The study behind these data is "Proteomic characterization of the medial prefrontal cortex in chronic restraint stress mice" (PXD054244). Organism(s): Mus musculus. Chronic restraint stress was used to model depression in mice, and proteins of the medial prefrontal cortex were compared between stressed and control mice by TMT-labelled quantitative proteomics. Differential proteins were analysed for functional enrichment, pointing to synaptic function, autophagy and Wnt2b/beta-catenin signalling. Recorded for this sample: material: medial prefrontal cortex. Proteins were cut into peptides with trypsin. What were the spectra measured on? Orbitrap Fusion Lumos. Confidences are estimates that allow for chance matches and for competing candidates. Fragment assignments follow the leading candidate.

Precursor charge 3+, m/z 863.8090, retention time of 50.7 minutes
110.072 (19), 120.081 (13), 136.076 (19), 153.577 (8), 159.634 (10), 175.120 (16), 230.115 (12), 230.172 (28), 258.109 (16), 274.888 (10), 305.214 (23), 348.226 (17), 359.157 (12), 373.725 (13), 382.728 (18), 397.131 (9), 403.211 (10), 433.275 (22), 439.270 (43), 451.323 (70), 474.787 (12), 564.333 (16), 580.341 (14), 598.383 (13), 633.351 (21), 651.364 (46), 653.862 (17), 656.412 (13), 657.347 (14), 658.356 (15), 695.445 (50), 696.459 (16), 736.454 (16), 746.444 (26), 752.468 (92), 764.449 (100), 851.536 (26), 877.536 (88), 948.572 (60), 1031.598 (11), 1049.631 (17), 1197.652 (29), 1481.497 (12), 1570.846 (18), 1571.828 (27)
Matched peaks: 451.323 y1 +K[TMTpro], 695.445 y3 +PF, 348.226 y3++, 752.468 y4 +G, 851.536 y5 +V, 564.333 b3 +[TMTpro]-STA, 651.364 b4 +S, 764.449 b5 +L, 877.536 b6 +L, 948.572 b7 +A, 1049.631 b8 +T, 633.351 b4-H2O, 746.444 b5-H2O, 736.454 a5, 230.115 internal TQ, 258.109 internal QE, 359.157 internal TQE, 120.081 imm(F), 305.214 cleaved tag
Leading candidate: [TMTpro]-STASLLATQESDVMVGPFK[TMTpro] (prob. 0.99)
Modified residues: a TMTpro tag on the N-terminus and a TMTpro tag on K19; Share of listed intensity explained: 62%; Backbone bonds with an ion: 10 of 18; Observed mass: 2588.405 Da; Order not fixed by the main ion series: S1-A3, Q9-M14, P17-F18